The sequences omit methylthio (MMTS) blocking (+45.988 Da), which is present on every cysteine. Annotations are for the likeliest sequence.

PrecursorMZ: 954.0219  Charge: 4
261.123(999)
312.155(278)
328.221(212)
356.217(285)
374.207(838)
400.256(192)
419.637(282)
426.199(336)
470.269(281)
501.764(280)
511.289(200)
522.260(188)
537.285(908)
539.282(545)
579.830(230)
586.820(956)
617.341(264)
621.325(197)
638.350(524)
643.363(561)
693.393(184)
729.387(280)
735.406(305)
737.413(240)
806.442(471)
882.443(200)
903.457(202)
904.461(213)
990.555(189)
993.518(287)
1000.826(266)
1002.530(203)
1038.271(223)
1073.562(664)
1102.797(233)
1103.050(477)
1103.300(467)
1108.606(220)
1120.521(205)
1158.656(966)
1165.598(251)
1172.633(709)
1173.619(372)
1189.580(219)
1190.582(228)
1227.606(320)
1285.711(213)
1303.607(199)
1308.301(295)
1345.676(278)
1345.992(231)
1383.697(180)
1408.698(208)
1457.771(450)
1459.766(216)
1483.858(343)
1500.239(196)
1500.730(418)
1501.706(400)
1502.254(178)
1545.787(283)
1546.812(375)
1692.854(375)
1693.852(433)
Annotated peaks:
735.406	y7
806.442	y8 +A
990.555	y10 +AI
1158.656	y12 +PA
579.830	y12^2
1545.787	y17
1692.854	y18 +F
1165.598	y24^2
400.256	b4
903.457	b8
1002.530	b9 +V
501.764	b9^2
1073.562	b10 +A
537.285	b10^2
1172.633	b11 +V
586.820	b11^2
1285.711	b12 +I
643.363	b12^2
1483.858	b14 +VV
312.155	VPD internal
426.199	PDVN internal
511.289	PAAIAS internal
539.282	PDVNL internal
638.350	PDVNLV internal
904.461	b8 M+1
1693.852	y18 M+1
Putative peptide: TLGKPENYVAVIVVPDVNLVFGGSDAPAAIASLMSIGK, probability 90%
Modified residues: none; Molecular formula: C173H282N42O52S; Calculated mass: 3812.0434 Da; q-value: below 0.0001; Order taken from the database: T1-K4, P5-Y8, P15-V20, G22-A26, P27-A28, A29-I30, S32-K38

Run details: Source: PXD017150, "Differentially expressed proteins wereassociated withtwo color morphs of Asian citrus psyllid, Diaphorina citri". The sample material stems from Diaphorina citri. Enzyme used for proteolysis: trypsin. Which instrument? Q Exactive.